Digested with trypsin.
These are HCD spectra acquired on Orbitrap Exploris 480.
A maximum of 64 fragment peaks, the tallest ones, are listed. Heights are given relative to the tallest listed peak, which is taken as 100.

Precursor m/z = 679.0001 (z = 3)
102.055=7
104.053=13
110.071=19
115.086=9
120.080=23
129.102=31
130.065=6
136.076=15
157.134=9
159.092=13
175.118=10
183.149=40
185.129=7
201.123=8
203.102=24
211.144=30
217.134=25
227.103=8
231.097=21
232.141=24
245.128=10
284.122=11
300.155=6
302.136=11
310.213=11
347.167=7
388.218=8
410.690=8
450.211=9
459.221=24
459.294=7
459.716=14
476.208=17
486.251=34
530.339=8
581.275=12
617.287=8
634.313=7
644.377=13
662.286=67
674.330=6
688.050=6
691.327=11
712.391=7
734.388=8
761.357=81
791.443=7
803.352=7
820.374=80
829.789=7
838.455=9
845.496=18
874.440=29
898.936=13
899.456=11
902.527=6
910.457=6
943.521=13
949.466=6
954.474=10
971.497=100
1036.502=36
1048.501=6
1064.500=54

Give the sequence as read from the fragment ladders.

Since the precursor at m/z 679.0001 has charge 3+, its neutral mass is 2033.978 Da.

y ladder as read from the C-terminus, with water plus a proton (19.018) as the base:
y1 175.118: +156.100 = R
y2 232.141: +57.023 = G
y3 347.167: +115.026 = D
y4 476.208: +129.041 = E
y5 662.286: +186.078 = W
y6 761.357: +99.071 = V
y7 874.440: +113.083 = L/I
y8 971.497: +97.057 = P
Subtract the last y ion from the whole peptide (MH+): 1063.49 = a gap of unknown composition

The b series goes from the N-terminus, and its starting value is a proton (1.007):
b? 634.313: +633.306 = a gap of unknown composition
b? 691.327: +57.014 = G
b? 820.374: +129.047 = E
b? 1064.500: +244.126 = a gap, perhaps F + P, or L/I + M

From these steps alone: [633.306 Da]GE[244.126 Da]PLVWEDGR. I and L are not distinguished.

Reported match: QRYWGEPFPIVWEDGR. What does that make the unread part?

QRYW weighs 633.302, for the gap of 633.306.
PF weighs 244.121, for the gap of 244.126.
Its calculated mass is 2033.975 Da, and the precursor gives 2033.978.

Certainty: 0.99
Assignments: y8 (971.497), y6 (761.357), b6 (820.374), y5 (662.286), b8 (1064.500), int. PI-CO (183.149), a8 (1036.502), y8^2+ (486.251), int. PI (211.144), y7 (874.440), int. PF-CO (217.134), y2 (232.141), b7^2+ (459.221), Imm-F (120.080), y4 (476.208), Imm-Y (136.076), Imm-W (159.092), b9^2+ (581.275), int. GEP (284.122), int. PIV (310.213), b5 (691.327), y8-NH3 (954.474), int. PF (245.128), y1 (175.118), b7-H2O^2+ (450.211), b6^2+ (410.690), int. EP (227.103), b4-NH3 (617.287), Imm-E (102.055), b6-NH3 (803.352), b4 (634.313), y3 (347.167)